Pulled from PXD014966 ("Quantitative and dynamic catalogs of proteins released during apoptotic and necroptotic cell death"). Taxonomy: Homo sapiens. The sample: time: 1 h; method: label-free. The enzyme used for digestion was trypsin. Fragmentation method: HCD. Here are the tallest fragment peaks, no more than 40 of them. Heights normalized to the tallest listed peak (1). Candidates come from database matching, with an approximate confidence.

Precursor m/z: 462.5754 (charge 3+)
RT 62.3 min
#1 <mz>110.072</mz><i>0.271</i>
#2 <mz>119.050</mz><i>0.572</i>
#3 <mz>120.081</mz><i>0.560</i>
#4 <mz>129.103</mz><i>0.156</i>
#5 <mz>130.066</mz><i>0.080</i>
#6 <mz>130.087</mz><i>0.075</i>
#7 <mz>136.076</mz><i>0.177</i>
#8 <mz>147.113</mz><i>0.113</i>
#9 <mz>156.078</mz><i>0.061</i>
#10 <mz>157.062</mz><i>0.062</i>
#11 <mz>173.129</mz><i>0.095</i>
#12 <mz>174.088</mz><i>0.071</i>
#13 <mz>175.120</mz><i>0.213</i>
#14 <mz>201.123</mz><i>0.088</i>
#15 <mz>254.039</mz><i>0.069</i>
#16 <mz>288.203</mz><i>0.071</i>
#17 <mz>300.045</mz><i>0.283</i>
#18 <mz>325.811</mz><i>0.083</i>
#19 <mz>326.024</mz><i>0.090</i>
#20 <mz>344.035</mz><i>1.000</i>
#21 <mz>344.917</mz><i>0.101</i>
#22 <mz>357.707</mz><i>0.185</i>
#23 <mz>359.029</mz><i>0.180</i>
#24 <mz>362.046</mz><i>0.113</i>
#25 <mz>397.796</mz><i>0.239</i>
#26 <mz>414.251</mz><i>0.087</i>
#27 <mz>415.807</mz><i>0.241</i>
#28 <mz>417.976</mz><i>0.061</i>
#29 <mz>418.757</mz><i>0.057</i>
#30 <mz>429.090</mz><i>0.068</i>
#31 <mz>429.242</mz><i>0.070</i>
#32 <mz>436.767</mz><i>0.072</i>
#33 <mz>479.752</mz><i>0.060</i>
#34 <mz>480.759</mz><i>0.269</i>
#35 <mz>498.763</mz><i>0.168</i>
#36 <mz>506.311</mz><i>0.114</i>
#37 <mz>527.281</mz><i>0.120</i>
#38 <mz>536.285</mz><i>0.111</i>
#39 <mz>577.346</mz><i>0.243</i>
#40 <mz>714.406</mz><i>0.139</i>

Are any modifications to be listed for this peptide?
No modifications to list.

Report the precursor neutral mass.
1384.704 Da, which is the difference m/z − 1.00728 multiplied by 3.

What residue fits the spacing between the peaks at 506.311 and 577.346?
Between the peaks lies a gap of 71.035, matching alanine (A), for which the residue mass is 71.037.

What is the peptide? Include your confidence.
NSIEDIHAFAIR
Confidence in the match: 0.99

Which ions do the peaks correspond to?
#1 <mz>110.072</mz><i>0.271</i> [imm. H]
#2 <mz>119.050</mz><i>0.572</i> [?]
#3 <mz>120.081</mz><i>0.560</i> [imm. F]
#4 <mz>129.103</mz><i>0.156</i> [?]
#5 <mz>130.066</mz><i>0.080</i> [?]
#6 <mz>130.087</mz><i>0.075</i> [?]
#7 <mz>136.076</mz><i>0.177</i> [?]
#8 <mz>147.113</mz><i>0.113</i> [?]
#9 <mz>156.078</mz><i>0.061</i> [?]
#10 <mz>157.062</mz><i>0.062</i> [?]
#11 <mz>173.129</mz><i>0.095</i> [?]
#12 <mz>174.088</mz><i>0.071</i> [a2]
#13 <mz>175.120</mz><i>0.213</i> [y1]
#14 <mz>201.123</mz><i>0.088</i> [?]
#15 <mz>254.039</mz><i>0.069</i> [?]
#16 <mz>288.203</mz><i>0.071</i> [y2]
#17 <mz>300.045</mz><i>0.283</i> [?]
#18 <mz>325.811</mz><i>0.083</i> [?]
#19 <mz>326.024</mz><i>0.090</i> [?]
#20 <mz>344.035</mz><i>1.000</i> [?]
#21 <mz>344.917</mz><i>0.101</i> [?]
#22 <mz>357.707</mz><i>0.185</i> [y6^2+]
#23 <mz>359.029</mz><i>0.180</i> [?]
#24 <mz>362.046</mz><i>0.113</i> [?]
#25 <mz>397.796</mz><i>0.239</i> [?]
#26 <mz>414.251</mz><i>0.087</i> [y7^2+]
#27 <mz>415.807</mz><i>0.241</i> [?]
#28 <mz>417.976</mz><i>0.061</i> [?]
#29 <mz>418.757</mz><i>0.057</i> [?]
#30 <mz>429.090</mz><i>0.068</i> [?]
#31 <mz>429.242</mz><i>0.070</i> [?]
#32 <mz>436.767</mz><i>0.072</i> [?]
#33 <mz>479.752</mz><i>0.060</i> [?]
#34 <mz>480.759</mz><i>0.269</i> [?]
#35 <mz>498.763</mz><i>0.168</i> [?]
#36 <mz>506.311</mz><i>0.114</i> [y4]
#37 <mz>527.281</mz><i>0.120</i> [y9-H2O^2+]
#38 <mz>536.285</mz><i>0.111</i> [y9^2+]
#39 <mz>577.346</mz><i>0.243</i> [y5]
#40 <mz>714.406</mz><i>0.139</i> [y6]

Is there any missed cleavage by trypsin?
Zero missed sites.

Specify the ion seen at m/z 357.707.
m/z 357.707 represents y6^2+, namely the last 6 residues (HAFAIR), charge 2+.

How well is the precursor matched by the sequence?
We calculate m/z 462.5772, so the error is -4.0 ppm.